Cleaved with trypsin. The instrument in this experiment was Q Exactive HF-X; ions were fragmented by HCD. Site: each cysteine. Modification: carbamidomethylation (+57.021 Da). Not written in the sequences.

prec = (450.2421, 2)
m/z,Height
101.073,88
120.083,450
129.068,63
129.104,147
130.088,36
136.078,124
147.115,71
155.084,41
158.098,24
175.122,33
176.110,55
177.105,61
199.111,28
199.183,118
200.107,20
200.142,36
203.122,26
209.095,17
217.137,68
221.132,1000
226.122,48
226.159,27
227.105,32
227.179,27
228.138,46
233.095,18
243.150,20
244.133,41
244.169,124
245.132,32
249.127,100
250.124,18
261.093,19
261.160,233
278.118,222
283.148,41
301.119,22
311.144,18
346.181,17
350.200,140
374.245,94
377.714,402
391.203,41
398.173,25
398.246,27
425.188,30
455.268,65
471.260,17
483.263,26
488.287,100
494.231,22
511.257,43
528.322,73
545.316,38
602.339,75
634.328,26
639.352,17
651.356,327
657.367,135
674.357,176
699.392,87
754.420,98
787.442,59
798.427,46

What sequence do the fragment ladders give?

The precursor m/z of 450.2421 at charge 2+ translates to a neutral mass of 898.470 Da.

y ions read from the C-terminal end; the starting point is water plus a proton (19.018):
y1 147.115: +128.097 = K
y2 261.160: +114.045 = N
y3 374.245: +113.085 = L/I
y4 488.287: +114.042 = N
y5 651.356: +163.069 = Y
y6 798.427: +147.071 = F
From: last y ion; to: whole peptide (MH+); difference: 101.05 = T

Calculated mass 898.455 Da; matched peptide TFYNINK. The steps do not tell L from I, so the letters chosen there are not shown by the ladders.

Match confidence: 0.99
Assignments:
147.115  y1 +K
261.160  y2 +N
374.245  y3 +I
488.287  y4 +N
651.356  y5 +Y
798.427  y6 +F
249.127  b2 +TF
129.104  y1-H2O
130.088  y1-NH3
243.150  y2-H2O
244.133  y2-NH3
471.260  y4-NH3
634.328  y5-NH3
391.203  y6-NH3++
221.132  a2
200.142  internal-NI-CO
228.138  internal-NI
250.124  internal-YN-CO
278.118  internal-YN
283.148  internal-FY-CO
311.144  internal-FY
425.188  internal-FYN
120.083  Imm-F
136.078  Imm-Y